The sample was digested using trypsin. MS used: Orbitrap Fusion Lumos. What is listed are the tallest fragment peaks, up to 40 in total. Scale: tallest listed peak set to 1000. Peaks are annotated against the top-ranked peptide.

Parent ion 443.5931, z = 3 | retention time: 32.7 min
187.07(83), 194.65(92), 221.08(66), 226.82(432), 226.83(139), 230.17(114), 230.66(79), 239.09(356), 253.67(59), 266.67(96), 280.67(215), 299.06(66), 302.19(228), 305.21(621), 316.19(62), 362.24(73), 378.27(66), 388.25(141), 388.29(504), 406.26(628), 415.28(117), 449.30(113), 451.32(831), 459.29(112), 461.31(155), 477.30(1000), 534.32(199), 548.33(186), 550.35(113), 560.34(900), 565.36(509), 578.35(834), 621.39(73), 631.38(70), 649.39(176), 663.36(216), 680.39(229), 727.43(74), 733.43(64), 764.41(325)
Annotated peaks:
ion	m/z
internal-AD	187.07
tag ion	305.21
a1	378.27
b1	406.26
a2	449.30
y1	451.32
b2-H2O	459.29
b2	477.30
y2-NH3	548.33
a3	550.35
b3-H2O	560.34
y2	565.36
b3	578.35
a4	621.39
b4-H2O	631.38
b4	649.39
y3-NH3	663.36
y3	680.39
b5	764.41
Peptide call: (+304.21)-TATADNK(+304.21)
Confidence: 99%
PTMs: a TMTpro tag on the N-terminus and a TMTpro tag on K7; Error: -1.4 ppm; Explained intensity: 68%; Cleavages seen: 6 of 6; Precursor neutral mass: 1327.757 Da; Residues the ladder does not order: none